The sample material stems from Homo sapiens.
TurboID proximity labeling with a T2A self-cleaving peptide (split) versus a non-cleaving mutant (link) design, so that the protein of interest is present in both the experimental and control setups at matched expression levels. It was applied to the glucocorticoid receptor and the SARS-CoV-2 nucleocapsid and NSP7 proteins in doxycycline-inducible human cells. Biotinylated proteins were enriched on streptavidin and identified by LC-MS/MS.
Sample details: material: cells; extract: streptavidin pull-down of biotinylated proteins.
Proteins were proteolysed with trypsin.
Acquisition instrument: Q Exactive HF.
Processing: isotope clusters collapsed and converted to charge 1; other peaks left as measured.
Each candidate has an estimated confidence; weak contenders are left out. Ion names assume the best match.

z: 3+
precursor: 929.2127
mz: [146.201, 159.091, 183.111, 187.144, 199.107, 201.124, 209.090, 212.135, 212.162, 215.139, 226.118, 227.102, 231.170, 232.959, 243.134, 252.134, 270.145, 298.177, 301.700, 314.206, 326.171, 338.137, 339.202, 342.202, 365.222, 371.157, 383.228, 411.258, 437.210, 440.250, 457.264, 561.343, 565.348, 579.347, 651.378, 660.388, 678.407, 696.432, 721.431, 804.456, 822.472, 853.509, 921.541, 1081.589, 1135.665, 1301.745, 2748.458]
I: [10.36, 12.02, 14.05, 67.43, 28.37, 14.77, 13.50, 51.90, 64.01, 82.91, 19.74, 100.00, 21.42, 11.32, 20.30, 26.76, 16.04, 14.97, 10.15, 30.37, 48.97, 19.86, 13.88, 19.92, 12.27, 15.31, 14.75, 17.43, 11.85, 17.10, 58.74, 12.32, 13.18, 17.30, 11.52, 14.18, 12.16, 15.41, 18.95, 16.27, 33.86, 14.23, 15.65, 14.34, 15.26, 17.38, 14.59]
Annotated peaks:
m/z 231.17: y2 +VL
m/z 457.26: y4 +PE
m/z 215.14: b2 +TI
m/z 314.21: b3 +V
m/z 411.26: b4 +P
m/z 696.43: b7 +ATL
m/z 921.54: b9 +PQ
m/z 1135.67: b11 +LT
m/z 342.20: y3-H2O
m/z 187.14: a2
m/z 252.13: int(PAT-H2O)
m/z 270.15: int(PAT)
m/z 326.17: int(PEV)
m/z 339.20: int(LPQ)
m/z 383.23: int(PATL)
m/z 440.25: int(TLPQ)
Proposed sequence: TIVPATLPQLTPTLVSLLEVIEPEVL
Probability: 0.90
Alternatives: none found
Modifications: none | Calculated mass: 2784.6140 Da | Intensity explained: 42% | Bond coverage: 8 of 25 | Protein's organism: Homo sapiens